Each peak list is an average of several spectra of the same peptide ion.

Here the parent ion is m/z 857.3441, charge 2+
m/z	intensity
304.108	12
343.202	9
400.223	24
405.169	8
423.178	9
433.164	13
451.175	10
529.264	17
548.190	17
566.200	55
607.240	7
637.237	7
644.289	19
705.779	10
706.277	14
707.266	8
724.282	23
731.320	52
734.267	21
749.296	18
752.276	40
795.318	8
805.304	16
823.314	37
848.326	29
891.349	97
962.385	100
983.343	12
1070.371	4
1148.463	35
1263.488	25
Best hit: TDSFDWAC[Carbamidomethyl]SDEGPAR
Estimated probability: 99%
Other contenders: none in contention
Mods: carbamidomethylation on C8
Formula: C71H100N20O28S
Explained intensity: 96%
Cleavages seen: 11 of 14
Stretches of unproven order: T1-D2, P13-R15
Ions assigned:
  962.39 y9
  891.35 y8
  566.20 b5
  731.32 y7
  752.28 b6
  823.31 b7
  1148.46 y10
  848.33 p-H2O 2+
  1263.49 y11
  400.22 y4
  724.28 a6
  734.27 b6-H2O
  644.29 y6
  749.30 y13 2+
  548.19 b5-H2O
  529.26 y5
  805.30 b7-H2O
  706.28 y12 2+ M+1
  433.16 b4-H2O
  304.11 b3
  983.34 b8
  705.78 y12 2+
  451.18 b4
  343.20 y3
  423.18 a4
  795.32 a7
  1070.37 b9

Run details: Species of origin: Zea mays. Fragmentation | CID.